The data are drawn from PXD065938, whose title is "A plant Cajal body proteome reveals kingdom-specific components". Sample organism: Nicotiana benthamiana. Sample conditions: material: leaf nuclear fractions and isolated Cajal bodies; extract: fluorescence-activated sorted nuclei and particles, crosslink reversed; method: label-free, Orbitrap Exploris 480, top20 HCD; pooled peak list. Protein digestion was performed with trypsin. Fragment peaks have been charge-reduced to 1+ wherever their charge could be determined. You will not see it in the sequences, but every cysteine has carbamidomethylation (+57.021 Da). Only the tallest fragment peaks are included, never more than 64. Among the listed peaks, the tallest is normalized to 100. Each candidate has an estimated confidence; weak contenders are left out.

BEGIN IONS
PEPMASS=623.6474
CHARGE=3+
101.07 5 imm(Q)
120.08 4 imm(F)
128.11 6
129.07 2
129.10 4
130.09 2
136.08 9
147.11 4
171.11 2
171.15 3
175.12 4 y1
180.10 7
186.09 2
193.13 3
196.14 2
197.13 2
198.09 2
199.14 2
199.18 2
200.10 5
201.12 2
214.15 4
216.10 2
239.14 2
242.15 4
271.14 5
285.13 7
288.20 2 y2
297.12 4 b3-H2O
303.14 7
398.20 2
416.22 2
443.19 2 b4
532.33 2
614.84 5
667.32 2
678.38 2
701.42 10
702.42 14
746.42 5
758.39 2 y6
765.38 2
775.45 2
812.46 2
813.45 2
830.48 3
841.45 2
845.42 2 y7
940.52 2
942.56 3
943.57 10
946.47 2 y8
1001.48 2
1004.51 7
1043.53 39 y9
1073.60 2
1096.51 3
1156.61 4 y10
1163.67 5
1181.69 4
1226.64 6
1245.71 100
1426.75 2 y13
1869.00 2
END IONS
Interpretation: [+42.0106]-GSQQAAQIPTSFGHELR (prob. 99%)
Elemental formula: C80H125N25O27
Explained intensity: 20%
Backbone bonds with an ion: 8 of 16
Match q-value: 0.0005
Source protein: Transcription elongation factor SPT4 homolog (LOC104239638, A0A1U7XNZ3)
Position in protein: 2-18
Neutral mass: 1867.920 Da